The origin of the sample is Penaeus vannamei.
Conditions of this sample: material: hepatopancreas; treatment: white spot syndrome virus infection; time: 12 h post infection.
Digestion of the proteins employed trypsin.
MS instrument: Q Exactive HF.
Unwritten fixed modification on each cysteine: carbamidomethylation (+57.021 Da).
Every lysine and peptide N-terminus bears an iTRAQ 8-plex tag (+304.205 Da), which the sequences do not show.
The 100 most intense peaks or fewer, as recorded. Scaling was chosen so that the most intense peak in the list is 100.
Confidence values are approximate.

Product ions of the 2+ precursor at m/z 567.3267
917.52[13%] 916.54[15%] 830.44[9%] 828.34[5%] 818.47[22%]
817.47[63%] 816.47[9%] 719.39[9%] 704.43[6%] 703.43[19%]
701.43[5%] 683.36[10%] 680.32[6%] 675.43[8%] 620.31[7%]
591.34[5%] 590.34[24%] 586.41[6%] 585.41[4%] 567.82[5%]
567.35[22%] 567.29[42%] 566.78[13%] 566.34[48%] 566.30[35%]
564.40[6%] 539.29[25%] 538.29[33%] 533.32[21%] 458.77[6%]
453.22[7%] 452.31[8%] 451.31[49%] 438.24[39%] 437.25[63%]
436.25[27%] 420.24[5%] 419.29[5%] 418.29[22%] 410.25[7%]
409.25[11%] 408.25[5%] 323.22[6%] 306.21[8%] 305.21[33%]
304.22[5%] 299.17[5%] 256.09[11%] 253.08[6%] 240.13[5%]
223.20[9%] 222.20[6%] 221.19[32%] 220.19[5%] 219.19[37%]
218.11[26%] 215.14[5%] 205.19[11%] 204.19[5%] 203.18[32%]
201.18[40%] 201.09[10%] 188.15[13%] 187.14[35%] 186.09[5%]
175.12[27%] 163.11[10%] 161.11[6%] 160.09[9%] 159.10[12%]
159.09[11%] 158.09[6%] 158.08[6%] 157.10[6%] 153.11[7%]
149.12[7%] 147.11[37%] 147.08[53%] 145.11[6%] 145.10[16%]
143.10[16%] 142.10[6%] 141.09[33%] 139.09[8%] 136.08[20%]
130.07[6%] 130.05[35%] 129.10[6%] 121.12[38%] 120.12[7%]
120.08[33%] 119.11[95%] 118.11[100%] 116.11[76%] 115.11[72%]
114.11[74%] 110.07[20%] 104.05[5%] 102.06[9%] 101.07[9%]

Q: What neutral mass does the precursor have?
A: Result 1132.639 Da; calc: (m/z − 1.00728) × 2.

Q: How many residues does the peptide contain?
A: The peptide is 8 residues long.

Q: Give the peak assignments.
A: 147.08 y1, 218.11 y2, 418.29 b1, 533.32 b2, 590.34 b3, 703.43 b4, 817.47 b5, 916.54 b6, 130.05 y1-NH3, 201.09 y2-NH3, 299.17 y3-H2O, 675.43 a4, 101.07 immonium Q, 114.11 reporter ion, 115.11 reporter ion, 116.11 reporter ion, 118.11 reporter ion, 119.11 reporter ion, 120.12 reporter ion, 121.12 reporter ion, 419.29 b1 13C, 591.34 b3 13C, 704.43 b4 13C, 818.47 b5 13C

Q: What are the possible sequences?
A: LDGLNVAQ [99%]